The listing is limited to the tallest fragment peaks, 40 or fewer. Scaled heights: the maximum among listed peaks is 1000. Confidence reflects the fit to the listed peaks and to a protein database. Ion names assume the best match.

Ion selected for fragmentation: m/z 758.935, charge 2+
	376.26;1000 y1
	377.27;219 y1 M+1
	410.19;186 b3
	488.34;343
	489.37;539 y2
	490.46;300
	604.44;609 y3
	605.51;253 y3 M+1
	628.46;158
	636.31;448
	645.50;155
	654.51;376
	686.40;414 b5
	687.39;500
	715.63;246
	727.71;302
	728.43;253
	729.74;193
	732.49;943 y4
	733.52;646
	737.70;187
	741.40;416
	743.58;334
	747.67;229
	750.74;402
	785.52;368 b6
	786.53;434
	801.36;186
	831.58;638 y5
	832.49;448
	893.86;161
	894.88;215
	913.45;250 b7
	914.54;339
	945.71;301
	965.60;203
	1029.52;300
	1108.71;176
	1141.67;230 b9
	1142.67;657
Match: VFYYLVQDLK(+229.16) - firm
PTMs: a TMT 6/10/11-plex tag on K10
Elemental formula: C72[13C]4H114N13[15N]O18
Theoretical neutral mass: 1515.8540 Da
Measured neutral mass: 1515.855 Da

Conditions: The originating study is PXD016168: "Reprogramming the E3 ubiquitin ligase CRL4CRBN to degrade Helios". Source species: Homo sapiens. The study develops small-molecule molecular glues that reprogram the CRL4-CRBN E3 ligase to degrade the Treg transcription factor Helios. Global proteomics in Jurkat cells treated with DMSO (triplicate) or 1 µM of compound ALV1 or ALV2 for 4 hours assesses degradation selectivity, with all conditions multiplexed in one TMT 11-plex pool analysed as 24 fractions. Digestion: trypsin. Instrument: Orbitrap Fusion Lumos (fragmentation by CID). Expect fragment mass errors of up to 0.5 m/z.